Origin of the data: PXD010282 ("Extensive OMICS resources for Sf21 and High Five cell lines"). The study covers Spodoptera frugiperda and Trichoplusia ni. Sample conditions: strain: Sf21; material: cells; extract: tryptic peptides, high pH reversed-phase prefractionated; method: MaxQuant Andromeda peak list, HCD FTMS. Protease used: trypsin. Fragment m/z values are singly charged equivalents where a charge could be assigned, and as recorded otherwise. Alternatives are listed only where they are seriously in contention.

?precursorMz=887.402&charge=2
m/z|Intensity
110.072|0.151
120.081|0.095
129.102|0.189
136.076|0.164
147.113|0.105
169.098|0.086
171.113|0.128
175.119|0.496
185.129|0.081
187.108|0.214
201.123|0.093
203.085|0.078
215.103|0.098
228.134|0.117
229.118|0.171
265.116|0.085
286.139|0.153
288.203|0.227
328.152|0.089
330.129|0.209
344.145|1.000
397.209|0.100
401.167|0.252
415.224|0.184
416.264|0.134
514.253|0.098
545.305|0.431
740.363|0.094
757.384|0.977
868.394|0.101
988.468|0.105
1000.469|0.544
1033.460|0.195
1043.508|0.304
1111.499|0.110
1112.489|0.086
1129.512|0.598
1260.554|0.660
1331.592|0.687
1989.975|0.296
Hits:
* LDDVAMENEPDEQLR, probability 0.99
Modifications: none
Chemical formula: C72H116N20O30S
Intensity explained: 75%
Cleavages seen: 11 of 14
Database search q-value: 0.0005
Residues the ladder does not order: L1-D2, N8-E9, P10-D11
Annotated peaks: b3 (344.145), y6 (757.384), y11 (1331.592), y10 (1260.554), y9 (1129.512), y8 (1000.469), y1 (175.119), y4 (545.305), internal DDVA (401.167), y2 (288.203), internal DV-CO (187.108), internal DDV (330.129), b2 (229.118), internal DVA (286.139), y3 (416.264), internal VA (171.113), y9-H2O (1111.499), internal DV (215.103), b5 (514.253), y6-NH3 (740.363), a2 (201.123), y9-NH3 (1112.489), internal AM (203.085)